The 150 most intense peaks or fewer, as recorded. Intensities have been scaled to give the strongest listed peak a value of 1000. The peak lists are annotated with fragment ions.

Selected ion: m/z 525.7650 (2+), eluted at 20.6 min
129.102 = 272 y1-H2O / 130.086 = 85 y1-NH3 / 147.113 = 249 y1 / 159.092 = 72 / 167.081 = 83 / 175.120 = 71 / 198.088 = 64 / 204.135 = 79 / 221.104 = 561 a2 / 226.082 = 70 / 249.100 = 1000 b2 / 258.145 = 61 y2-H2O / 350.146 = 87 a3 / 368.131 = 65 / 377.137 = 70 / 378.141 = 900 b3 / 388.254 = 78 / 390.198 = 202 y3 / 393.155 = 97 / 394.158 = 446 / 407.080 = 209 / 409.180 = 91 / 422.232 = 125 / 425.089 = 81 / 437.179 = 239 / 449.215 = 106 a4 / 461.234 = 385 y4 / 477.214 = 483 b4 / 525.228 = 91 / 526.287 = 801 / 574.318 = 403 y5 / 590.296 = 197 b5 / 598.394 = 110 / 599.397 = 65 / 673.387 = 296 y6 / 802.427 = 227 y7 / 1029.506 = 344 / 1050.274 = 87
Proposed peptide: [Gln->pyro-Glu]-QHEVLANEK (99%)
Chemical formula: C45H71N13O16
Calculated monoisotopic mass: 1049.5142 Da
Precursor mass error: +1.2 ppm
Explained intensity: 62%
Backbone bonds with an ion: 6 of 8
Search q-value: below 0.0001
Protein match: Basic proline-rich protein (BruAb1_1043, Q57D92)
Protein positions: 131-139
Protein's organism: Brucella abortus

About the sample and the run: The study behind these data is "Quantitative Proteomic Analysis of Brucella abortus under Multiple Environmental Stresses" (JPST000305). Organism of origin: Brucella abortus. Conditions of this sample: strain: 104-M; material: cells. Protein cleavage by trypsin. Mass spectrometer: Q Exactive.